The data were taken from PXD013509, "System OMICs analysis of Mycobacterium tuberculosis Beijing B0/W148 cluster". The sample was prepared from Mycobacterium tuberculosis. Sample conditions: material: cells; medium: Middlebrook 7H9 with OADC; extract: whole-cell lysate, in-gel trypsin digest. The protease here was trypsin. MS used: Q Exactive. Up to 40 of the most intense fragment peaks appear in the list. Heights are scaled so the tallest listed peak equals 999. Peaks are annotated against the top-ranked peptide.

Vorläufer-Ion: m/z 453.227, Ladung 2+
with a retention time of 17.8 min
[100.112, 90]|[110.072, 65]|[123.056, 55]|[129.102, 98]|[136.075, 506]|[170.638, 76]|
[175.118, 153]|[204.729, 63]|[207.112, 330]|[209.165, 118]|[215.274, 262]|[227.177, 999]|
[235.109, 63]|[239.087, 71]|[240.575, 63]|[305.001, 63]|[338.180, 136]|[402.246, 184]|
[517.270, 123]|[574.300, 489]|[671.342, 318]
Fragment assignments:
imm. Y	136.075
y1	175.118
a2	207.112
b2	235.109
y3	402.246
y4	517.270
y5	574.300
y6	671.342
Candidate: YAPGDLNR
Match confidence: 0.99
Competing matches: n/a
PTMs: none
Calculated mass: 904.4403 Da
Explained intensity: 50%
Bond coverage: 5 of 7
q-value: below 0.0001
Protein: Probable aminotransferase Rv3329 (Rv3329, O53379)
Organism: Mycobacterium tuberculosis
Neutral mass: 904.439 Da